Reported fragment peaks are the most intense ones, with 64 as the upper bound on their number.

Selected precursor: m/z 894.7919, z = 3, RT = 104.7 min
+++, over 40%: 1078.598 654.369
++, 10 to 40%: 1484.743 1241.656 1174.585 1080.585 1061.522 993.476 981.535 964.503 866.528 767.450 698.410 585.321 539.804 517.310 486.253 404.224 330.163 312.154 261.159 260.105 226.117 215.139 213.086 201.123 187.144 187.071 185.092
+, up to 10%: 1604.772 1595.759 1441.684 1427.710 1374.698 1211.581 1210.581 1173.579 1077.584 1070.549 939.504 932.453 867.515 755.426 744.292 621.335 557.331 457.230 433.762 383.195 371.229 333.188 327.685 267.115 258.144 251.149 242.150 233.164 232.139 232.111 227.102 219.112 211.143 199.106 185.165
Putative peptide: KLEDVIGPSMQGGEYPDVIHLATGR
Probability: 99%
Precursor error: +2.1 ppm; Cleavages seen: 19 of 24; Neutral mass: 2681.354 Da; Residues whose order the peaks leave open: K1-E3, P8-S9, G13-E14, G24-R25
Ions assigned: int(PS) = 185.092; int(GE) = 187.071; int(PD) = 213.086; int(MQ-CO) = 232.111; y2 = 232.139; int(IH) = 251.149; int(MQ) = 260.105; int(PDV) = 312.154; y6++ = 327.685; y3 = 333.188; b3 = 371.229; y4 = 404.224; y8++ = 433.762; int(LEDV) = 457.230; b4 = 486.253; y5 = 517.310; y10++ = 539.804; a5 = 557.331; b5 = 585.321; y11++ = 621.335; y6 = 654.369; b6 = 698.410; b7 = 755.426; y7 = 767.450; y8 = 866.528; b9 = 939.504; y9-NH3 = 964.503; y9 = 981.535; b10 = 1070.549; y10 = 1078.598; y11 = 1241.656; y13 = 1427.710; b14 = 1441.684; y14 = 1484.743; y15-NH3 = 1595.759; b15 = 1604.772

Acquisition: Protease used: trypsin. Acquired on Q Exactive HF.